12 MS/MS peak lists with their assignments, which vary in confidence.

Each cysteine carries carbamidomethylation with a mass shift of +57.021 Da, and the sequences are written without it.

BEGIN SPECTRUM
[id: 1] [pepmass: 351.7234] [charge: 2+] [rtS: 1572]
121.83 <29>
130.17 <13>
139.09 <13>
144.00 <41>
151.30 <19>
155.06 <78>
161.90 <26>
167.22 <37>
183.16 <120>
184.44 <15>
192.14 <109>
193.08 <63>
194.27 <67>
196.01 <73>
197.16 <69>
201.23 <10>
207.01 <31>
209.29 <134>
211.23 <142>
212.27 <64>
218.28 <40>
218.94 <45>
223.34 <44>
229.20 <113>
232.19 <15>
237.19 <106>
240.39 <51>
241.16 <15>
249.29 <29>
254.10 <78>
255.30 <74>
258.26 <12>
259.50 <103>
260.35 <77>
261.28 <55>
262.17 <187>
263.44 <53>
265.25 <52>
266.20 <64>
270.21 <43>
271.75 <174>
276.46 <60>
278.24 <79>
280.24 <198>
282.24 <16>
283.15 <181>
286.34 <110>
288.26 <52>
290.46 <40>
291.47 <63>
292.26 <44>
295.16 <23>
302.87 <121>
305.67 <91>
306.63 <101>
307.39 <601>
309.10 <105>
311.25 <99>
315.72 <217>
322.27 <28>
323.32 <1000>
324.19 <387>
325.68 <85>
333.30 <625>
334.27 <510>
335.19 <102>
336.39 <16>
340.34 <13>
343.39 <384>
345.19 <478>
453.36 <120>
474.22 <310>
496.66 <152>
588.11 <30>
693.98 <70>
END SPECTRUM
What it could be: unassigned

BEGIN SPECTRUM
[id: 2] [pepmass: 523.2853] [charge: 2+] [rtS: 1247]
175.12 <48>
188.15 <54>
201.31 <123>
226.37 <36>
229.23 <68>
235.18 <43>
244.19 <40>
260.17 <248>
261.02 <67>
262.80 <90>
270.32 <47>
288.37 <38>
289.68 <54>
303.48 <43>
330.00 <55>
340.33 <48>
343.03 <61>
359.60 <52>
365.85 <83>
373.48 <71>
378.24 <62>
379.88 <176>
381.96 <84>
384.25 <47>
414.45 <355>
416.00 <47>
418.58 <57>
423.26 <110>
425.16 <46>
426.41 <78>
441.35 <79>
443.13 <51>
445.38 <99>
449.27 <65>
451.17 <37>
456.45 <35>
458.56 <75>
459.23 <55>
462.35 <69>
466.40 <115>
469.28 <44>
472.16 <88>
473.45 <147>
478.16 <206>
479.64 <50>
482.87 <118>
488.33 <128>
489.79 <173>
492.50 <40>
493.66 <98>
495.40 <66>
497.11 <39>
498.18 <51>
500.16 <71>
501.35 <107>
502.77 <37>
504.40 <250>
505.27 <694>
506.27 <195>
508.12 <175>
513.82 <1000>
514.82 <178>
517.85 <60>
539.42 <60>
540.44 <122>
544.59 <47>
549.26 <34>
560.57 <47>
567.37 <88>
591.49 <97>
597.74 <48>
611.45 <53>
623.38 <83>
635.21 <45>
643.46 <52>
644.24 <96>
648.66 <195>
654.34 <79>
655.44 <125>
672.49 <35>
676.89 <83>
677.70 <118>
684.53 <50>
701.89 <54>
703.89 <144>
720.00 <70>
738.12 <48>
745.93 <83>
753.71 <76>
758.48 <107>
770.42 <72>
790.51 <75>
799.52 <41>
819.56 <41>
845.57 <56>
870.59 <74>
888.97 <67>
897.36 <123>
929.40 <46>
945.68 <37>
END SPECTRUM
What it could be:
1. DTANLKDIR (very weak)
Peak annotations: p-18(2+) 513.82 | a3 260.17 | y6(2+) or b7(2+) 379.88 | y6 or b7 758.48 | y5 644.24 | b6 643.46 | b5-17 498.18 | y1 175.12 | b4-18 384.25

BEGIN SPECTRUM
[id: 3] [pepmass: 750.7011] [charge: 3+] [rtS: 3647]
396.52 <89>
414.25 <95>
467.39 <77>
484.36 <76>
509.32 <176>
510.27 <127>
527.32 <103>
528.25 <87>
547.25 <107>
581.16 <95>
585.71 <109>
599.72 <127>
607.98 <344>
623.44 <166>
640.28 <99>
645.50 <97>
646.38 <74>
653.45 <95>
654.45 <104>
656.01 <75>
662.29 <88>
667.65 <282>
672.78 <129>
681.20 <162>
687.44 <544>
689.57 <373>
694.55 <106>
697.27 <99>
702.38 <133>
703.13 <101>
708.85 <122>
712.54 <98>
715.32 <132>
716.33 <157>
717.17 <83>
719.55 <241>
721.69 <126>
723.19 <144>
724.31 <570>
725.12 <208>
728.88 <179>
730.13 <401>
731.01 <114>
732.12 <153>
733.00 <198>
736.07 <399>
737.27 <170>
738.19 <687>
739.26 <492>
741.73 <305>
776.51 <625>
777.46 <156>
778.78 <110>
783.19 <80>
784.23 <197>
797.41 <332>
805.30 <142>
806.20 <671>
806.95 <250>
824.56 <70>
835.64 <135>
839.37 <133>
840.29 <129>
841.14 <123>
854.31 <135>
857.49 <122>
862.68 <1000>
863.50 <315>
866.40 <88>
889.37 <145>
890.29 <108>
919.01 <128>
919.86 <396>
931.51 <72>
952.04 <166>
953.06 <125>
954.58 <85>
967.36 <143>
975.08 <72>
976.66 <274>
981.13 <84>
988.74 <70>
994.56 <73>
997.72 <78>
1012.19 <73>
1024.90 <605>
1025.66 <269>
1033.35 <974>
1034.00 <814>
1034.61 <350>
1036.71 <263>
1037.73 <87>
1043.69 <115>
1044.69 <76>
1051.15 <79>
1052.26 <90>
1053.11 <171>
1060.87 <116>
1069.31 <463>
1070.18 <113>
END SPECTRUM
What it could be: unidentified

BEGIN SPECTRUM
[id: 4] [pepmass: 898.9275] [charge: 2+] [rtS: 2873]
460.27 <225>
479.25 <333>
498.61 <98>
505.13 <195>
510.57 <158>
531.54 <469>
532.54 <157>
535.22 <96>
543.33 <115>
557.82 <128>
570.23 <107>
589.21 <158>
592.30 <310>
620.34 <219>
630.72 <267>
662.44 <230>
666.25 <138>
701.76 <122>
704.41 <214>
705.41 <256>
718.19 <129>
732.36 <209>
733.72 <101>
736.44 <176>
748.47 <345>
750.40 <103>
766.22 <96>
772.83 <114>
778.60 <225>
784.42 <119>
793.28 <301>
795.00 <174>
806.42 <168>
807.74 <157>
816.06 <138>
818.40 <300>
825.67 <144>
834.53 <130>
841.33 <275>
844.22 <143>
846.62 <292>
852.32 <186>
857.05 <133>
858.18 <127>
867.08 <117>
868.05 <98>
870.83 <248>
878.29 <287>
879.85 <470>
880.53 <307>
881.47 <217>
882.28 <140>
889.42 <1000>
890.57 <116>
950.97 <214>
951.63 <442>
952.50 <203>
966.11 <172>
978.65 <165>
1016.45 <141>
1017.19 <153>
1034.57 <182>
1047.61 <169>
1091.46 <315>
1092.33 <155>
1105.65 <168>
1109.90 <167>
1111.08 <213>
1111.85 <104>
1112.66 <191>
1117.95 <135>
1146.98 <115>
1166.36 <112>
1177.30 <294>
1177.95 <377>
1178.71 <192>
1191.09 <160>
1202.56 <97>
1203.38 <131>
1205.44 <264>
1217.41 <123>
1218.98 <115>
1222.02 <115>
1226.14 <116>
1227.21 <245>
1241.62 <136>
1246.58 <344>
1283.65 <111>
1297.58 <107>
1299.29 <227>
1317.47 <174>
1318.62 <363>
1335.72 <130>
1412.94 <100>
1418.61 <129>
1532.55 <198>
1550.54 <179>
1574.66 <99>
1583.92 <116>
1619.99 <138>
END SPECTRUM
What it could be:
1. VM(ox)EEDPDFLLIM(ox)GAGK (weak)
Peak annotations: p-18(2+) 889.42 | b11 1318.62 | y5 479.25 | y6 592.30 | y8 818.40 | b10 1205.44 | y7 705.41 | b5 620.34 | b4 505.13

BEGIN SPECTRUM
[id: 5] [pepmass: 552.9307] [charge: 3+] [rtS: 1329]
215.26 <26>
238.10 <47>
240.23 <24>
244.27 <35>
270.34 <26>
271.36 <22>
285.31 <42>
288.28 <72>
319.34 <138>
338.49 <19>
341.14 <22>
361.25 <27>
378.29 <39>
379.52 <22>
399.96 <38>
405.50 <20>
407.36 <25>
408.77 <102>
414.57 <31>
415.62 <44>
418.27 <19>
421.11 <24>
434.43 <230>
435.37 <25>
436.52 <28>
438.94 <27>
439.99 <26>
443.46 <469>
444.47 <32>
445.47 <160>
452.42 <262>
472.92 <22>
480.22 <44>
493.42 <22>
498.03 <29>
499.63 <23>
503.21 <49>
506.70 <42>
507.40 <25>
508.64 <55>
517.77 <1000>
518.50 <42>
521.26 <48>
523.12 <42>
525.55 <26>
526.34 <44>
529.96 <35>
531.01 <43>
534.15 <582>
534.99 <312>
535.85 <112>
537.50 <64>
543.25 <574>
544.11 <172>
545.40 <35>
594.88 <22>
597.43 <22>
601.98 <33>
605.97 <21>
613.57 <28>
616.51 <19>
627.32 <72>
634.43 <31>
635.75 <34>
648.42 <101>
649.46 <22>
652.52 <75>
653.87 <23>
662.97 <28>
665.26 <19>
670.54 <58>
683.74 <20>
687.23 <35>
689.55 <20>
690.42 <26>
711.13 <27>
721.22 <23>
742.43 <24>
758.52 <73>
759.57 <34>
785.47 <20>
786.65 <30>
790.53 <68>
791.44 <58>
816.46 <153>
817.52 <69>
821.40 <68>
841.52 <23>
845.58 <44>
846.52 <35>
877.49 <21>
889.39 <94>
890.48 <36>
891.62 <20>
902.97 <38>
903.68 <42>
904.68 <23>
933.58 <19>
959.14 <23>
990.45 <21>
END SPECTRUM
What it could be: unknown

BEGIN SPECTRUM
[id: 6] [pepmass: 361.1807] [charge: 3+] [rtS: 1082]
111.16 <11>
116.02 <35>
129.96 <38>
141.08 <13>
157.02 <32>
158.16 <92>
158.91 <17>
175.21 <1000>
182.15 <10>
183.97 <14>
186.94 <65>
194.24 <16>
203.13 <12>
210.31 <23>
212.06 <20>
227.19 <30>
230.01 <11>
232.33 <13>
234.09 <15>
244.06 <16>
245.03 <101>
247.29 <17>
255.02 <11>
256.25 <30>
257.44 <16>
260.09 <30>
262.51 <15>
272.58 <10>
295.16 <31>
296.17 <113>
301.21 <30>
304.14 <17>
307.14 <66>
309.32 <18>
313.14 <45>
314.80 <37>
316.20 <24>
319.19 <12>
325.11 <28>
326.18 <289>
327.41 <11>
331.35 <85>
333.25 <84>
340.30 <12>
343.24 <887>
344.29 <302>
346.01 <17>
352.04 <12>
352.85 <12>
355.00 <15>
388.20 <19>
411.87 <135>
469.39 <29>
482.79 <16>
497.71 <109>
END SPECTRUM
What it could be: unidentified

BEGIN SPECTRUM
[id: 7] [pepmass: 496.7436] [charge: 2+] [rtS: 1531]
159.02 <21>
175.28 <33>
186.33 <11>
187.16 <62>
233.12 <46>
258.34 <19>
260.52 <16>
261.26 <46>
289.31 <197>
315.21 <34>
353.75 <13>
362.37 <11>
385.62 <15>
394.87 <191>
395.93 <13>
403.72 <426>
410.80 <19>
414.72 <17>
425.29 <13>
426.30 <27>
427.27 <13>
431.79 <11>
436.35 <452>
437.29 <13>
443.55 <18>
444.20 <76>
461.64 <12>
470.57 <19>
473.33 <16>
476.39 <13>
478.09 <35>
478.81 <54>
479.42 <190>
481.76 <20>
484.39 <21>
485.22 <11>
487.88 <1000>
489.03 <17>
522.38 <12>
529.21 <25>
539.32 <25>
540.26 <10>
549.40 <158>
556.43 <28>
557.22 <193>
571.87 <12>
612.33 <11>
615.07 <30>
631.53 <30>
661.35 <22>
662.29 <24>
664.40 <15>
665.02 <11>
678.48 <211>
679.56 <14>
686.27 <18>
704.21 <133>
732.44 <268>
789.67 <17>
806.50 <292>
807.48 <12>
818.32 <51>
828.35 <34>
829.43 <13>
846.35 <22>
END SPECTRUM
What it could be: no reliable match

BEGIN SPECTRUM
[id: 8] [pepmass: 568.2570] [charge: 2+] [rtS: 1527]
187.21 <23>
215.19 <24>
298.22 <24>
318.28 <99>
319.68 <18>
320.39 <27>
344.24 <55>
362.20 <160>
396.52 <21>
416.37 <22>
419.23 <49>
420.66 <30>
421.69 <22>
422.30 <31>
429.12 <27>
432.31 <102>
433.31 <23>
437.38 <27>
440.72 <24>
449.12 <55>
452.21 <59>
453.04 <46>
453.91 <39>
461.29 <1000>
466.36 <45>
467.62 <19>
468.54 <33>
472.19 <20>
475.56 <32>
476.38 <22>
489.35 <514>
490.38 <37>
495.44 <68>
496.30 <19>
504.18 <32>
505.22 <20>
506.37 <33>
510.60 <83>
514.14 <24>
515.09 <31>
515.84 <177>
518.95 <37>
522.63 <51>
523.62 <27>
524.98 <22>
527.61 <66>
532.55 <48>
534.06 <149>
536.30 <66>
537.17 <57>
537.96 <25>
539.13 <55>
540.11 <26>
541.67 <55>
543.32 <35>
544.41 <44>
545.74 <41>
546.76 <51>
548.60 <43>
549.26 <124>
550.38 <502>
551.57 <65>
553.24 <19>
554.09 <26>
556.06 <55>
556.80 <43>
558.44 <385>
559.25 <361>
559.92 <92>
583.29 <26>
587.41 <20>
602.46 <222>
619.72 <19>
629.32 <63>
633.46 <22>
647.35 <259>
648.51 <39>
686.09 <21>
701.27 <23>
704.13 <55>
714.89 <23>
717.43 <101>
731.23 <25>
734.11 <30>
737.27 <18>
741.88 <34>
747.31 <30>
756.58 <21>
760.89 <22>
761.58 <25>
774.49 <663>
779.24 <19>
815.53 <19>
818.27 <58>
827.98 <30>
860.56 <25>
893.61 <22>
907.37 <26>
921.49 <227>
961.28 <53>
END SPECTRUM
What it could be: unidentified

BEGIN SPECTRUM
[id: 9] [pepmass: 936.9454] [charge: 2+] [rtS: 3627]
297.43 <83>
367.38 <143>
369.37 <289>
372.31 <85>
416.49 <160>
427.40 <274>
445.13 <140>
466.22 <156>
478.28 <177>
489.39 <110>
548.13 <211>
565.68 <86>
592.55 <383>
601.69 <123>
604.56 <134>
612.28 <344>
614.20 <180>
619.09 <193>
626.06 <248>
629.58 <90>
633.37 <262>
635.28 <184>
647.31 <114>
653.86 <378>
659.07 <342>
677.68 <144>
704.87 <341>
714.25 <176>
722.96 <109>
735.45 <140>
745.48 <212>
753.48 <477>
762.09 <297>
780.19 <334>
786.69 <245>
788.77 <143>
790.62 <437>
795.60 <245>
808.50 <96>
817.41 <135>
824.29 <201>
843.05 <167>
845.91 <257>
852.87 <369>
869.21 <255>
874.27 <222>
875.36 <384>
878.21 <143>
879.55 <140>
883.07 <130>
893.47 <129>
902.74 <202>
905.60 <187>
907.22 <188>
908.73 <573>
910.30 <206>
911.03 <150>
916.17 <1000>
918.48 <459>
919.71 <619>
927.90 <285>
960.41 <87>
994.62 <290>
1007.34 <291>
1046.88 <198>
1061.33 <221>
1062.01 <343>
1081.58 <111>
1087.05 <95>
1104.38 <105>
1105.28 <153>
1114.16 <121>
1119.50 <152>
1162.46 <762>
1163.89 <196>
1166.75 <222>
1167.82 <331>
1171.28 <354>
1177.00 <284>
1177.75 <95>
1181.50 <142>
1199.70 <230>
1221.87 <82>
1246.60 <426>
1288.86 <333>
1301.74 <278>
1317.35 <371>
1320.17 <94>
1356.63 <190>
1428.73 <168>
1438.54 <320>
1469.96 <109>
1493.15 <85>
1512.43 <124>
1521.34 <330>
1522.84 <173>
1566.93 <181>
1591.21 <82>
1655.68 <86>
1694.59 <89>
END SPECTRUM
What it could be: not identified

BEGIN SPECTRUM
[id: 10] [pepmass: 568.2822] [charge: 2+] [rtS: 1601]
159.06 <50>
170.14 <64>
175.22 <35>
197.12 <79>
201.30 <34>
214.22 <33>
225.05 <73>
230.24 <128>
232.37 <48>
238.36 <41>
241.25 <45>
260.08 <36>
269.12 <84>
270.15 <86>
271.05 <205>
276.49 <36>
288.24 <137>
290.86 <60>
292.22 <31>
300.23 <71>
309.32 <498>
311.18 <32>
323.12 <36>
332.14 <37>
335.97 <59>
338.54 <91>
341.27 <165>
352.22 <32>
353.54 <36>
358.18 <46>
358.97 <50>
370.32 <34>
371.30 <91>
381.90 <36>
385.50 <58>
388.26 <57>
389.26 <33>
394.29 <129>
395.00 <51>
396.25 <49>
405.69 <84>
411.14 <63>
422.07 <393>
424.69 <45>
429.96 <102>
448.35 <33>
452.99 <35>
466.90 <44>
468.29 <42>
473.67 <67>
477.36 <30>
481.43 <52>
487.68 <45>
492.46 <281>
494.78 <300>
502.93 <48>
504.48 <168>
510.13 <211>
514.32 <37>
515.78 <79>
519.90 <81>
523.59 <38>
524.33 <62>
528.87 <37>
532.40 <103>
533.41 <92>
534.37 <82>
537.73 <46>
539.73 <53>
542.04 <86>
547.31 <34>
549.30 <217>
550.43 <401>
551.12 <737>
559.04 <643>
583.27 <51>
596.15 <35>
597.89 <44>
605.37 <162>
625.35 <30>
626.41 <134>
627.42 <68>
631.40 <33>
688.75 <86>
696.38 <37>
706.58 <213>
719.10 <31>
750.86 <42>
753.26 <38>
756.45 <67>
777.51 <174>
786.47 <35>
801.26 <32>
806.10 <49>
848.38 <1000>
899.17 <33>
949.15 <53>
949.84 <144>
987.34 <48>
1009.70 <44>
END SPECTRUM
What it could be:
1. WTAATLCQGK (strong)
Peak annotations: y8 848.38 | p-18(2+) 559.04 | y4 492.46 | y6 706.58 | y7 777.51 | b3-18 341.27 | y5 605.37 | b2 288.24 | b6-18 626.41 | b2-18 270.15 | b6-18+i 627.42 | b7-18 786.47

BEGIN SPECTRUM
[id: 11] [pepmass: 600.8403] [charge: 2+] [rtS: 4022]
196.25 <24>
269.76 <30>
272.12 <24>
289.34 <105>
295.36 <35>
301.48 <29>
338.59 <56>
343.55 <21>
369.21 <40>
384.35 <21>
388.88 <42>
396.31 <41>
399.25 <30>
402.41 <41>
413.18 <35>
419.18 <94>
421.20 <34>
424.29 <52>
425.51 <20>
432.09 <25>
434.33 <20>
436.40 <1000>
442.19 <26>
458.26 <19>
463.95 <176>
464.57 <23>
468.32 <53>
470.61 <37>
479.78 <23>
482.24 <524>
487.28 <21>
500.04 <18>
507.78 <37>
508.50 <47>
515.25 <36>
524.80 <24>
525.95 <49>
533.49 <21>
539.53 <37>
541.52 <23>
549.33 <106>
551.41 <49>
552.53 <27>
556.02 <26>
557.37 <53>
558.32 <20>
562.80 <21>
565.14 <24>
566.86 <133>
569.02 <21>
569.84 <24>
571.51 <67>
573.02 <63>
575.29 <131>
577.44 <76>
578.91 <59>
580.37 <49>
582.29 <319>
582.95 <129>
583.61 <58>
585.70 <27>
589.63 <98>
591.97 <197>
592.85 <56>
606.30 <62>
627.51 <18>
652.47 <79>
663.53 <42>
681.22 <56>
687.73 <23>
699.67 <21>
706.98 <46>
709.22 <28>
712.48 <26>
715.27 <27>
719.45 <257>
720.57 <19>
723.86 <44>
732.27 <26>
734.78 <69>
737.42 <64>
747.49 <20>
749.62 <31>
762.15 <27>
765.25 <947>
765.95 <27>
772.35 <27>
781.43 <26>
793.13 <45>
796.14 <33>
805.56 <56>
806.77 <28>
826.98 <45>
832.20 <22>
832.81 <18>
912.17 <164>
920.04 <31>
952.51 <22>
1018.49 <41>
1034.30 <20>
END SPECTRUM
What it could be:
1. (pyro)-QLGSLLGIFNR (moderate)
Peak annotations: y3 436.40 | b8 765.25 | b5 482.24 | y6 719.45 | p-18(2+) 591.97 | y4 549.33 | y2 289.34 | y3-17 419.18 | b7 652.47 | b6-18 577.44 | y5 606.30 | b4 369.21 | b8-18 747.49 | y6+i 720.57

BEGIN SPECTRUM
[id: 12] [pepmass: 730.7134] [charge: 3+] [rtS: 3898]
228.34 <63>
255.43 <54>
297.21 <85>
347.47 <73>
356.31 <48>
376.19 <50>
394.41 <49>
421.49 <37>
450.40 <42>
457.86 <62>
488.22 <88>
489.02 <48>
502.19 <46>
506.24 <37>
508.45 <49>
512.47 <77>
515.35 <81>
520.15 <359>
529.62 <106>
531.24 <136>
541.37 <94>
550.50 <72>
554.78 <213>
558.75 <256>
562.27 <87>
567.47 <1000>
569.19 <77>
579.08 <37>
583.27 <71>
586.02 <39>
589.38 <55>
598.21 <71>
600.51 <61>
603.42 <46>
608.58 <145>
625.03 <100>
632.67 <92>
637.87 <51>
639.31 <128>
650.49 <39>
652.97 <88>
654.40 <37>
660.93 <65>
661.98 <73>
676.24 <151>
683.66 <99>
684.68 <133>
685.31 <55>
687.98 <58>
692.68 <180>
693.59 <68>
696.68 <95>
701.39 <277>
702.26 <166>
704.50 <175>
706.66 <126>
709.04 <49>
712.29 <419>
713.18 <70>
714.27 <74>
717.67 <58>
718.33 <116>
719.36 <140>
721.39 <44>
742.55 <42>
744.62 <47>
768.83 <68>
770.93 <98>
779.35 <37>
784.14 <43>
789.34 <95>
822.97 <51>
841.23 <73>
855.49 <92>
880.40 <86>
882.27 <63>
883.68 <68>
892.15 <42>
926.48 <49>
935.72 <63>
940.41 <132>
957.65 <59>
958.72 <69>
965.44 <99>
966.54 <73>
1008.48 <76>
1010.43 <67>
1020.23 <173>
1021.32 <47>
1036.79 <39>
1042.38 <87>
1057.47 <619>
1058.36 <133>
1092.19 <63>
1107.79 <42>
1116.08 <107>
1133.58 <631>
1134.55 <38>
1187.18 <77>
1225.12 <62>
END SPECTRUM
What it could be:
1. LPVSDLVM(ox)SVPAWFTDIQR (moderate)
Peak annotations: y9(2+) 567.47 | y9 1133.58 | b10 1057.47 | b10-18(2+) 520.15 | y4 531.24 | b10+i 1058.36 | b13(2+) 706.66 | b10(2+) 529.62 | y7 965.44 | b14-18(2+) 770.93 | y7+i 966.54 | y9+i 1134.55 | y6 779.35

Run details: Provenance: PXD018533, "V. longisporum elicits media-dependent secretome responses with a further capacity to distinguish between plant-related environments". Organism(s): Verticillium longisporum. Supernatant proteins precipitated with TCA/acetone, separated by 12% SDS-PAGE, lanes cut into ten slices, in-gel trypsin digestion; C18 PepMap nano-LC with LTQ Velos Pro MS/MS; Proteome Discoverer Sequest/Mascot search, spectral counting. Conditions of this sample: strain: Vl43; material: culture supernatant (exoproteome); medium: simulated xylem medium; time: 4 days in test medium after 4 days pre-culture. For digestion, trypsin was used. How were the spectra acquired? On LTQ Orbitrap Velos, using CID. Expect fragment mass errors of up to 0.5 m/z.